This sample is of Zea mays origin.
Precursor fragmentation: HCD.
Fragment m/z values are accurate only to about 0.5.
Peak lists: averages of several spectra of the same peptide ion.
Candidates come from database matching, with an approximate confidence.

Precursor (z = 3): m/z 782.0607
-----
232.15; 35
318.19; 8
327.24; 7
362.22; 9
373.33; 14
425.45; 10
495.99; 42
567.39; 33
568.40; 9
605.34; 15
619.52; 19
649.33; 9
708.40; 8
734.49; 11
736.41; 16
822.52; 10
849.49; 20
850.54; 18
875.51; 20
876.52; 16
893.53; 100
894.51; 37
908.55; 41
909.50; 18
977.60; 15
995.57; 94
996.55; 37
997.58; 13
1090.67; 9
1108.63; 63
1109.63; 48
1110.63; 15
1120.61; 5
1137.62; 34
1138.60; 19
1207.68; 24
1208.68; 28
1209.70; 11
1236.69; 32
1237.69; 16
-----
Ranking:
1. C(cam)VAVHPTQPFVISSSDDMLIK, firm, 99%
Modified residues: carbamidomethylation on C1
Formula: C103H166N26O32S2
Matched intensity: 79%
Cleavages seen: 10 of 20
Annotated peaks:
893.53: b8
995.57: y9
1108.63: y10
1109.63: y10 13C
495.99: b9^2
908.55: y8
996.55: y9 13C
894.51: b8 13C
232.15: a2
1137.62: b10
567.39: b5
1236.69: b11
1207.68: y11
875.51: b8-H2O
1138.60: b10 13C
619.52: y5
909.50: y8 13C
1237.69: b11 13C
977.60: y9-H2O or b18-H2O^2
373.33: y3
734.49: y6
568.40: b5 13C
1090.67: b20-H2O^2 or y10-H2O
1120.61: b10-NH3